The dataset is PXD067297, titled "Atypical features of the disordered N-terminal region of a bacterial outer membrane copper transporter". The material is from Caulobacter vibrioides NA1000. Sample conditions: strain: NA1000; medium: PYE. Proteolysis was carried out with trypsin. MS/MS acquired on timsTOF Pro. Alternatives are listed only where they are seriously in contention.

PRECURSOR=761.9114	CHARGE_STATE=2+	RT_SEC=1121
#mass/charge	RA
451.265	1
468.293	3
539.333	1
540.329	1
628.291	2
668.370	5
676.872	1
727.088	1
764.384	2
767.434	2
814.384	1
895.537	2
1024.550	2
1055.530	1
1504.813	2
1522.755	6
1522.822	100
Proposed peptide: VAAEQEKVEAPPVR
Probability correct: 0.90
Competing matches: none found
Modified residues: none; Share of listed intensity explained: 88%; Protein match: Uncharacterized protein (CCNA_00728, A0A0H3C6F9); Measured neutral mass: 1521.808 Da
Marked peaks:
  468.293 y4
  539.333 y5
  668.370 y6
  767.434 y7
  895.537 y8
  676.872 y12²⁺
  628.291 b6
  1055.530 b10
  451.265 y4-NH3
  1522.822 precursor